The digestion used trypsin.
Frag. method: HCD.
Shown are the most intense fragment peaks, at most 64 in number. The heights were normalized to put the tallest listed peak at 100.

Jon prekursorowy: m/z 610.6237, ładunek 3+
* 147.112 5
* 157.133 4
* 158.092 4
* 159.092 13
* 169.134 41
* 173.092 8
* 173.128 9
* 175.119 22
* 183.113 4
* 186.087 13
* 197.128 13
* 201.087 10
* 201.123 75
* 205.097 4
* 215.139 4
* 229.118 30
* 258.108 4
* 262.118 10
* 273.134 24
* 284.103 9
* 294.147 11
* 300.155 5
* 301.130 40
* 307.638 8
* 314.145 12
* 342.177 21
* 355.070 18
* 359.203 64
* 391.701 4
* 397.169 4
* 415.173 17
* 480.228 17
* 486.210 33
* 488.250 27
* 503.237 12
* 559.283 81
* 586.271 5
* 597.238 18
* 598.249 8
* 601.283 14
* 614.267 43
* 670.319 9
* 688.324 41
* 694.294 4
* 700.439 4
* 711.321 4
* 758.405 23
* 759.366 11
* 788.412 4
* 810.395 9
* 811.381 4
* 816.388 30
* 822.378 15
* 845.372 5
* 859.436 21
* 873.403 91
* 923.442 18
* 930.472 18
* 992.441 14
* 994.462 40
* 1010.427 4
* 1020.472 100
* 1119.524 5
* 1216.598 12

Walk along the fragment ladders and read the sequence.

The precursor ion (m/z 610.6237, charge 3+) has a neutral mass of 1828.849 Da.

y series (read from the C-terminus; start 19.018, water plus a proton):
y1 175.119: +156.101 = R
y3 359.203: +184.084 = a mass that would fit P + S
y4 488.250: +129.047 = E
y5 559.283: +71.033 = A
y6 688.324: +129.041 = E
y7 759.366: +71.042 = A
y8 816.388: +57.022 = G
y9 873.403: +57.015 = G
y10 1020.472: +147.069 = F
y12 1216.598: +196.126 = a mass that would fit P + V
From the last y ion up to MH+: 613.26 = residues not identified by this step

b series, N-terminal end first, starting from the mass of a proton (1.007):
b2 301.130: +300.123 = a mass that would fit H + Y, or N + W
b3 415.173: +114.043 = N
b4 486.210: +71.037 = A
b5 614.267: +128.057 = Q
b6 711.321: +97.054 = P
b7 810.395: +99.074 = V

These singly charged ions give only part of the sequence: <300.123>NAQPVFGGAEAE<184.084>R.

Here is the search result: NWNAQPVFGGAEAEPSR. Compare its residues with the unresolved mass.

The gap of 300.123 is NW, calculated 300.122.
The gap of 184.084 is PS, calculated 184.085.
Peptide mass: 1828.849 Da (calculated).

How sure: 0.99
Peak labels:
y1-NH3: 158.092
immonium W: 159.092
internal PV-CO: 169.134
internal AE-CO: 173.092
y1: 175.119
internal NA: 186.087
internal PV: 197.128
internal AE: 201.087
internal FG: 205.097
internal GAE: 258.108
internal FGG: 262.118
a2: 273.134
b2-NH3: 284.103
b2: 301.130
internal NAQ: 314.145
y3-NH3: 342.177
y3: 359.203
b3: 415.173
b4: 486.210
y4: 488.250
y5: 559.283
a5: 586.271
b5-NH3: 597.238
b5: 614.267
y6-H2O: 670.319
y6: 688.324
b6-NH3: 694.294
b6: 711.321
y7: 759.366
b7: 810.395
y8: 816.388
y9: 873.403
y10: 1020.472
y12: 1216.598